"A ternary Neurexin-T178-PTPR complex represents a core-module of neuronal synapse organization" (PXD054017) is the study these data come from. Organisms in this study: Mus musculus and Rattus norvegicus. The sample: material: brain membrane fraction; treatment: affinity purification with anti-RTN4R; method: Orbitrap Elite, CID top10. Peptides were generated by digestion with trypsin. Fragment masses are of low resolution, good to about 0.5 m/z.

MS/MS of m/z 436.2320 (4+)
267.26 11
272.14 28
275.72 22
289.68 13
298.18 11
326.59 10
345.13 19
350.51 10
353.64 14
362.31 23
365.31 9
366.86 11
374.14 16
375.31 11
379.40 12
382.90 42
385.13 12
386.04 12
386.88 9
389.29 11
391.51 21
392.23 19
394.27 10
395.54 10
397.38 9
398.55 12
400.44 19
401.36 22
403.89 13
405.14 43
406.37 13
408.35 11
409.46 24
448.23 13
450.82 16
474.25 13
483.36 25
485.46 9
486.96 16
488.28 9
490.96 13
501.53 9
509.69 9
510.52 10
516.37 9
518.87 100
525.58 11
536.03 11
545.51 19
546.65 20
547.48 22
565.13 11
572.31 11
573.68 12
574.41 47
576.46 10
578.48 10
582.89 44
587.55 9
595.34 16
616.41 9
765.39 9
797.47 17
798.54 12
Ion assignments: 272.14 (y2) | 401.36 (y3) | 595.34 (y4) | 483.36 (y8++) | 518.87 (y9++) | 582.89 (y10++) | 394.27 (b3) | 574.41 (b11++) | 389.29 (b7++ or y10+++)
Suggested sequence: KHQALQAEIAGH(cam)EPR, 0.80; else KHQALQAEIAGHE(cam)PR, 0.05
Too few site-determining ions to place the modification firmly.
Measured neutral mass: 1740.899 Da